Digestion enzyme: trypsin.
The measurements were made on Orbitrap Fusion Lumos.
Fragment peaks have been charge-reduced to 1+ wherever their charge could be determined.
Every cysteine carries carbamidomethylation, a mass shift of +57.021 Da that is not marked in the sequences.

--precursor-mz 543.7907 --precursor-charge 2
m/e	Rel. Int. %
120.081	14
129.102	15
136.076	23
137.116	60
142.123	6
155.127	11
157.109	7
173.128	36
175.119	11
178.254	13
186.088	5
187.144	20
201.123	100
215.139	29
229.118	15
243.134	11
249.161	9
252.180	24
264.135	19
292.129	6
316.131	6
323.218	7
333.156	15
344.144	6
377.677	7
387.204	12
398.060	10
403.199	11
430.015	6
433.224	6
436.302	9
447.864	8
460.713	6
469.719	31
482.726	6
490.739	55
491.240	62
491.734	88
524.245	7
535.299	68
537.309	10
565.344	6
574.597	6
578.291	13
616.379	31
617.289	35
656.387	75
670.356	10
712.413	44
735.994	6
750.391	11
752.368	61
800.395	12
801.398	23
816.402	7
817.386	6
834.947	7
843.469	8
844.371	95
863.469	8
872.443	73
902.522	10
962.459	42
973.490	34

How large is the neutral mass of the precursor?
1085.567 Da, i.e. (m/z − 1.00728) × 2.

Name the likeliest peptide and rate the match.
LTCFELAPK(+8) - 0.99

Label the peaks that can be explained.
y1 (155.13), y2 (252.18), y3 (323.22), y4 (436.30), y5 (565.34), y6 (712.41), y7 (872.44), y8 (973.49), b2 (215.14), y1-H2O (137.12), b7-H2O (817.39), a2 (187.14), imm F (120.08)

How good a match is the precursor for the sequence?
The calculated value is m/z 543.7908, and the resulting error is -0.2 ppm.